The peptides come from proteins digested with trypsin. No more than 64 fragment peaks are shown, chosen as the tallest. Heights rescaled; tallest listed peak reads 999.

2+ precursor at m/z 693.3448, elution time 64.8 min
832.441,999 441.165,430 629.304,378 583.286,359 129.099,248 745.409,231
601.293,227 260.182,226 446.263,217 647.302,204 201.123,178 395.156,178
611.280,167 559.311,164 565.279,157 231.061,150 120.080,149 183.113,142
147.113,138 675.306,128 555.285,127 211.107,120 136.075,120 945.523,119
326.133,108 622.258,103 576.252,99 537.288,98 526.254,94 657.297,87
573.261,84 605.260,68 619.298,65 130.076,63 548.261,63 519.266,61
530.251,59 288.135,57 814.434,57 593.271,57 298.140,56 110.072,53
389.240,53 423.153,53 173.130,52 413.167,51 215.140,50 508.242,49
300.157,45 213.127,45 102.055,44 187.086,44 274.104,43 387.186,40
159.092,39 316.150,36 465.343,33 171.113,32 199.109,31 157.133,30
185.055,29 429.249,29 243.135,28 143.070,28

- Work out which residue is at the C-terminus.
  Lysine [K].

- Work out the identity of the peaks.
  147.11: y1 +K, 389.24: y3 +EL, 446.26: y4 +G, 745.41: y7 +DAL, 832.44: y8 +S, 945.52: y9 +I, 211.11: b2 +(pyro)-QV, 326.13: b3 +D, 441.17: b4 +D, 814.43: y8-H2O, 423.15: b4-H2O, 183.11: a2, 298.14: a3, 413.17: a4, 274.10: int SDA, 300.16: int DAL, 316.15: int DIS, 387.19: int ISDA, 102.06: E immonium

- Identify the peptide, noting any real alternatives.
  1. (pyro)-QVDDISDALGELK, almost certain

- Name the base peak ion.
  You are looking at y8 at m/z 832.441, which corresponds to the last 8 residues (SDALGELK), charge 1+.

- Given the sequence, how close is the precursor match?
  Error +2.1 ppm vs. calculated m/z 693.3434.

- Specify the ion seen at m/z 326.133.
  m/z 326.133: b3, the first 3 residues (QVD), charge 1+.

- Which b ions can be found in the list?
  b2, b3 and b4.